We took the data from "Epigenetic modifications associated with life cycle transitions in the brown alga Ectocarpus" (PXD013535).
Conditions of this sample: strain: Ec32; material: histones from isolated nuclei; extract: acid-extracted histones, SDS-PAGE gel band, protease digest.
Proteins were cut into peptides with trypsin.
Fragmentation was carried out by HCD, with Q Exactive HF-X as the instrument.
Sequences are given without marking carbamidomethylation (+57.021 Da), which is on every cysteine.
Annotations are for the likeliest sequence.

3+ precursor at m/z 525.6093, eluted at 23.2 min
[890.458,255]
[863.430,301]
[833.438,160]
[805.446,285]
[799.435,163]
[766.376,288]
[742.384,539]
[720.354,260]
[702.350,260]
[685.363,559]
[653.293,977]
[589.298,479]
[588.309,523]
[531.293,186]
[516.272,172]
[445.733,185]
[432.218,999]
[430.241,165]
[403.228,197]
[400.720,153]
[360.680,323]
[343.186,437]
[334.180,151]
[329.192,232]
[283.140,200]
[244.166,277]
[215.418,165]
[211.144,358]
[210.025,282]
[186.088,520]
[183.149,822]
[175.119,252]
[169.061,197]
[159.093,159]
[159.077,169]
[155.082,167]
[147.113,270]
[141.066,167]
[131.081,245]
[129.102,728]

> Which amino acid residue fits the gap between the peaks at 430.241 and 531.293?
Measured gap 101.052 versus residue mass 101.048: a match to threonine (T).

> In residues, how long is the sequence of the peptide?
The peptide has 16 residues.

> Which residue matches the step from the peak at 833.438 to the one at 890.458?
A gap of 57.020 fits glycine (G), residue mass 57.021.

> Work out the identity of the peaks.
175.12 y1 | 329.19 y3 | 334.18 y7-H2O++ | 343.19 y7++ | 360.68 b7++ | 430.24 y4 | 445.73 b9++ | 531.29 y5 | 588.31 y6 | 685.36 y7 | 720.35 b7 | 742.38 y8 | 805.45 a8 | 833.44 b8 | 890.46 b9

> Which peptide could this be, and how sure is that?
NHRAPGSIGPGTTPGR (0.99)
Another precursor seems to contribute: ANPLGGSSM(+15.99)AK (2+), giving 147.11 y1 | 186.09 b2 | 283.14 b3 | 653.29 y7 | 766.38 y8 | 863.43 y9